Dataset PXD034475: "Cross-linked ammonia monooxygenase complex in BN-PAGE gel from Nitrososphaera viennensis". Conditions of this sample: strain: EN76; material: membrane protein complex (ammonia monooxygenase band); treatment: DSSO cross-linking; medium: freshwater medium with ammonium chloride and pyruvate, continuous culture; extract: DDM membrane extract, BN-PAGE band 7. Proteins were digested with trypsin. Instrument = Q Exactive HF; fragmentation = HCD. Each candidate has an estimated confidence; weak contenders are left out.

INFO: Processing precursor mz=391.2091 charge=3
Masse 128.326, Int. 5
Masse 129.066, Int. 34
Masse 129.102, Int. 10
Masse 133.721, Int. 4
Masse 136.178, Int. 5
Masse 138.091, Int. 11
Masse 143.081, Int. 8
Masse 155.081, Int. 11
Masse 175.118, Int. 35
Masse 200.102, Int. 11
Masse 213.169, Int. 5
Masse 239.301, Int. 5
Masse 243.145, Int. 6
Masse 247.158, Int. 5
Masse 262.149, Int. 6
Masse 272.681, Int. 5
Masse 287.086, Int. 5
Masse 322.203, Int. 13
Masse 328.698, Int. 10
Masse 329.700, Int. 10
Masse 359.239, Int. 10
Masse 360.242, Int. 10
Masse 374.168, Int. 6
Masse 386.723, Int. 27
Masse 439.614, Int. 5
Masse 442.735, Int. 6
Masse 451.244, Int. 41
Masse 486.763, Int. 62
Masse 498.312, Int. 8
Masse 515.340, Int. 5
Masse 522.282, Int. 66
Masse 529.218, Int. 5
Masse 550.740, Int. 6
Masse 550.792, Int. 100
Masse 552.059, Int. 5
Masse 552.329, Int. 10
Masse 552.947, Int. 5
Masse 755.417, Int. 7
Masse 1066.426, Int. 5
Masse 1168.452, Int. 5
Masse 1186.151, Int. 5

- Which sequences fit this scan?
  AGAAEEQALRR [secure]

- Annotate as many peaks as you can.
  175.118: y1 | 515.340: y4 | 322.203: y5^2 | 386.723: y6^2 | 451.244: y7^2 | 486.763: y8^2 | 522.282: y9^2 | 550.792: y10^2 | 129.066: b2 | 200.102: b3 | 529.218: b6 | 498.312: y4-17 | 755.417: y6-17 | 442.735: y7-17^2 | 143.081: internal AA

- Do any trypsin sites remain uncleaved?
  1 missed: after R10.

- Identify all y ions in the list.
  y1, y4, y5, y6, y7, y8, y9 and y10.